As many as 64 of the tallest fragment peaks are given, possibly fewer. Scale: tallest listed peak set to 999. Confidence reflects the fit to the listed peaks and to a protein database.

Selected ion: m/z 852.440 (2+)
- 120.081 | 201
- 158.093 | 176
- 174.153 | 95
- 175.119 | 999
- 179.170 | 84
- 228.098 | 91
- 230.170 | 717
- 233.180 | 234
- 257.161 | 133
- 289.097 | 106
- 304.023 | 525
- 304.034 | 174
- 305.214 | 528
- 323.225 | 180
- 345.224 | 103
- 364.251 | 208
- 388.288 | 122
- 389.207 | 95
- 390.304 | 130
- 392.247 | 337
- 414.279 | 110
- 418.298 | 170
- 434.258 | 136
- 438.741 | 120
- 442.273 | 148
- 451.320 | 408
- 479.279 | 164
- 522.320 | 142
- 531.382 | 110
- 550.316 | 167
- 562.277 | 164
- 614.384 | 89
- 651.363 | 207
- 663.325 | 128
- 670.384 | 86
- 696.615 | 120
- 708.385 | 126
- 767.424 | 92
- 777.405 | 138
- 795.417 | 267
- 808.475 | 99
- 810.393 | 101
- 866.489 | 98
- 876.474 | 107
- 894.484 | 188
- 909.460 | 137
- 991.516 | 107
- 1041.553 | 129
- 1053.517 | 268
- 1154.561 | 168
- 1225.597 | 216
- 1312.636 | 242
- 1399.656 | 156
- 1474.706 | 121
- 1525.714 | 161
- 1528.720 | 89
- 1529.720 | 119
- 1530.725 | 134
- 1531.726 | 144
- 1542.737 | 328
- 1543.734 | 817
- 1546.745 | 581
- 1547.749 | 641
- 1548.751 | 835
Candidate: [+304.2071]-SSATGSVFTGC[+57.0215]AVR
Conf.: 99%
Alternative assignments: none in contention
Elemental formula: C65[13C]7H119N19[15N]2O24S | Intensity explained: 42% | Cleavages seen: 11 of 13 | Organism: Rattus norvegicus | Neutral mass: 1702.865 Da
Fragment ions:
ion	m/z
y1	175.119
cleaved tag	305.214
b1	392.247
y10	1053.517
b6	795.417
y13	1312.636
y12	1225.597
a1	364.251
b4	651.363
imm(F)	120.081
b7	894.484
y1-NH3	158.093
y11	1154.561
b3	550.316
y5	562.277
b2	479.279
a3	522.320
b6-H2O	777.405
y8	909.460
y2-NH3	257.161
b8	1041.553
y6	663.325
b5	708.385
b7-H2O	876.474
internal GC[+57.0215]A	289.097
y3	345.224
y7	810.393
a7	866.489
a6	767.424

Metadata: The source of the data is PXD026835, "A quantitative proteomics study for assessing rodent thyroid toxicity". Organism: Rattus norvegicus. The sample: strain: Wistar (RjHan:WI), male; material: liver; fraction: 1. The protein sample was treated with trypsin for digestion. Peptides were fragmented with HCD and the spectra were recorded on Q Exactive HF.